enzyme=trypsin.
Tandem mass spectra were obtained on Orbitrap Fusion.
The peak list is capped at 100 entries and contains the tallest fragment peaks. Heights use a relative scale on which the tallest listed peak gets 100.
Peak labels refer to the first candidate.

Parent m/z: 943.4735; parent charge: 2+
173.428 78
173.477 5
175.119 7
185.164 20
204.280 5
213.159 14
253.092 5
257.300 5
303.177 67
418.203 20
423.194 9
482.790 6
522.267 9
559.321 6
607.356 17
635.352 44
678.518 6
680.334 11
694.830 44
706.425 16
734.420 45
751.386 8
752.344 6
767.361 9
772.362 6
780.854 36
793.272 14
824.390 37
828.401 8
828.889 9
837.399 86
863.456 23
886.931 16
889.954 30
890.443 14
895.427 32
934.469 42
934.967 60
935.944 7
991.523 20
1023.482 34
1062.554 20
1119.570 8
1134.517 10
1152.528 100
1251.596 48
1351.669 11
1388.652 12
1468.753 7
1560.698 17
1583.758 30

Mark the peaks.
175.119 [y1] | 303.177 [y3] | 418.203 [y4] | 680.334 [y6] | 767.361 [y7] | 824.390 [y8] | 895.427 [y9] | 1023.482 [y10] | 1152.528 [y11] | 1251.596 [y12] | 1388.652 [y13] | 694.830 [y13²⁺] | 752.344 [y14²⁺] | 1560.698 [y15] | 780.854 [y15²⁺] | 837.399 [y16²⁺] | 886.931 [y17²⁺] | 213.159 [b2] | 635.352 [b6] | 734.420 [b7] | 863.456 [b8] | 991.523 [b9] | 1062.554 [b10] | 1119.570 [b11] | 1468.753 [b14] | 1583.758 [b15] | 1134.517 [y11-H2O] | 828.889 [y16-NH3²⁺] | 1351.669 [b13-H2O] | 185.164 [a2] | 607.356 [a6] | 706.425 [a7] | 934.469 [p-H2O²⁺] | 934.967 [p-NH3²⁺] | 253.092 [DH internal]

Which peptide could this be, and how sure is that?
LVLGDHVEQAGSYVDAGR (prob. 0.99)

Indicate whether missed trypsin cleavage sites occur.
No site was missed.

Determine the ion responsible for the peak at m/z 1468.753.
The peak at m/z 1468.753 is the ion b14, which here means the first 14 residues (LVLGDHVEQAGSYV), charge 1+.

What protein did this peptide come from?
Alanine--tRNA ligase (alaS, A0ABV1DBA7, Enterocloster hominis), residues 581 to 598.